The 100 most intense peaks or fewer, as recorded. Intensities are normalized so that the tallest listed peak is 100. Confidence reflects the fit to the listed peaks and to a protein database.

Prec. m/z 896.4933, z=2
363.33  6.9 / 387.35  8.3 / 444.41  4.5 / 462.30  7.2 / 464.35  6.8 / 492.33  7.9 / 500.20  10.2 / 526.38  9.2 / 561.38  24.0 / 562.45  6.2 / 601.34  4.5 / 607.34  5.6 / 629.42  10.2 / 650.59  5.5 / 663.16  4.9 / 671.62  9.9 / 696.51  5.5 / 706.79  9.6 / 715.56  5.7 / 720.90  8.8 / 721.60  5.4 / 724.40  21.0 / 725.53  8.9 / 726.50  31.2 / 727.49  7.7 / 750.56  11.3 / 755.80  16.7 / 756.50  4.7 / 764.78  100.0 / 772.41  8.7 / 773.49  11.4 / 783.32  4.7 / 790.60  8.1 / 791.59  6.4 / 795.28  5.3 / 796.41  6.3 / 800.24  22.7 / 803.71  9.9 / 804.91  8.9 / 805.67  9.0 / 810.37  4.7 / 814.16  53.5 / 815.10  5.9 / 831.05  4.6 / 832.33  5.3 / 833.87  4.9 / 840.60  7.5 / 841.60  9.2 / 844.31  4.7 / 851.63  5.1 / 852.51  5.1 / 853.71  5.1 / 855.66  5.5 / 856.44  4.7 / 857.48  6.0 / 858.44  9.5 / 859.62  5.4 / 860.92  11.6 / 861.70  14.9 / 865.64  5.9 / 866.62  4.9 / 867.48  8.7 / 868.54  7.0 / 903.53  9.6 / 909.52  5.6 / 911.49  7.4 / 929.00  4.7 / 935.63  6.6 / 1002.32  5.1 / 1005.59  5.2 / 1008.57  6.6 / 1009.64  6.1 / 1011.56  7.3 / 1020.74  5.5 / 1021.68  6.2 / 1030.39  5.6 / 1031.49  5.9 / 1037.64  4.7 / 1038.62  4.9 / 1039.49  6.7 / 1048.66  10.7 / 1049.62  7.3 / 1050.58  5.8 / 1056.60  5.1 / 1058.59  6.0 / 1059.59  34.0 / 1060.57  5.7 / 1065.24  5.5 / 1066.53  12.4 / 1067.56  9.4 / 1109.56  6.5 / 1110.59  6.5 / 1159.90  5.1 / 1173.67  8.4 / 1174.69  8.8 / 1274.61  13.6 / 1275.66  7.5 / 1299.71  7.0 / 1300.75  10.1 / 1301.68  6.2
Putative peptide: SVFALTNGIYPHKVVF
Assignment confidence: confident
Error: +0.1 ppm; Explained intensity: 40%; Cleavages seen: 10 of 15; Measured neutral mass: 1790.972 Da
Labelled peaks: 764.78 is b14++, 814.16 is b15++, 1059.59 is y9, 726.50 is y6, 1274.61 is y11, 1066.53 is b10, 773.49 is b8-NH3, 1048.66 is b10-H2O, 629.42 is y5, 1300.75 is b12, 803.71 is y14++, 903.53 is b9, 1067.56 is b10 M+1, 772.41 is b8-H2O, 1173.67 is y10, 387.35 is b4-H2O, 492.33 is y4, 727.49 is y6 M+1, 1275.66 is y11 M+1, 1301.68 is b12 M+1, 1060.57 is y9 M+1, 1038.62 is a10, 601.34 is b6-H2O

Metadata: The sample analysed here came from Bos taurus. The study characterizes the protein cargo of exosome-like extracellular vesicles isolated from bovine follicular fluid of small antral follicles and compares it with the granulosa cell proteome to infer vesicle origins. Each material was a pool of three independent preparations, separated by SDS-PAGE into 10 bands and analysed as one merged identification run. The sample: material: follicular fluid extracellular vesicles; setting: small antral follicles 3-6 mm; extract: SDS-PAGE 10 bands, in-gel trypsin digest. Proteins were subjected to digestion with trypsin. The measurements were made on LTQ Orbitrap Velos. Fragment m/z values are accurate only to about 0.5.